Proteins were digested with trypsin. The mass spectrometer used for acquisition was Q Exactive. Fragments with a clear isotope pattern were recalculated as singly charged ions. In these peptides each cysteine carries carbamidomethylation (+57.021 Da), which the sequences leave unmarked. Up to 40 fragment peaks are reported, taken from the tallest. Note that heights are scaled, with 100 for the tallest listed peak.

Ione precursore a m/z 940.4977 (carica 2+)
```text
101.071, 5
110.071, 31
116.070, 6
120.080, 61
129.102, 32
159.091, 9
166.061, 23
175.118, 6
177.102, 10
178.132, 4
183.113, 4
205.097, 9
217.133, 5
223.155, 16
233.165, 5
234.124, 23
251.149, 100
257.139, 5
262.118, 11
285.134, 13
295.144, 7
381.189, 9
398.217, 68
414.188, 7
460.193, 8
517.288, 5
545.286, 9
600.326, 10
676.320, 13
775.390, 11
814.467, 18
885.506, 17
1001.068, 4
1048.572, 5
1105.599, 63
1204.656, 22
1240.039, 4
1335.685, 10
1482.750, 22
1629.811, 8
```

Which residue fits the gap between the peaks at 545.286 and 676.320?
The two peaks differ by 131.034; this matches methionine (M), residue mass 131.040.

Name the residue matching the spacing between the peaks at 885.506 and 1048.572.
A residue mass of 163.063, that of tyrosine (Y), matches the observed gap of 163.066.

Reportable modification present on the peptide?
Nope.

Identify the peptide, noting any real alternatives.
LHFFMVGYAPLTSIGAR
Reliability: 0.99
Could also be: none found

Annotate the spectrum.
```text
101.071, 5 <unassigned>
110.071, 31 <Imm-H>
116.070, 6 <unassigned>
120.080, 61 <Imm-F>
129.102, 32 <unassigned>
159.091, 9 <unassigned>
166.061, 23 <unassigned>
175.118, 6 <y1>
177.102, 10 <unassigned>
178.132, 4 <unassigned>
183.113, 4 <unassigned>
205.097, 9 <unassigned>
217.133, 5 <unassigned>
223.155, 16 <a2>
233.165, 5 <unassigned>
234.124, 23 <unassigned>
251.149, 100 <b2>
257.139, 5 <int. HF-CO>
262.118, 11 <unassigned>
285.134, 13 <int. HF>
295.144, 7 <int. FF>
381.189, 9 <unassigned>
398.217, 68 <b3>
414.188, 7 <unassigned>
460.193, 8 <unassigned>
517.288, 5 <a4>
545.286, 9 <b4>
600.326, 10 <unassigned>
676.320, 13 <b5>
775.390, 11 <b6>
814.467, 18 <y8>
885.506, 17 <y9>
1001.068, 4 <unassigned>
1048.572, 5 <y10>
1105.599, 63 <y11>
1204.656, 22 <y12>
1240.039, 4 <unassigned>
1335.685, 10 <y13>
1482.750, 22 <y14>
1629.811, 8 <y15>
```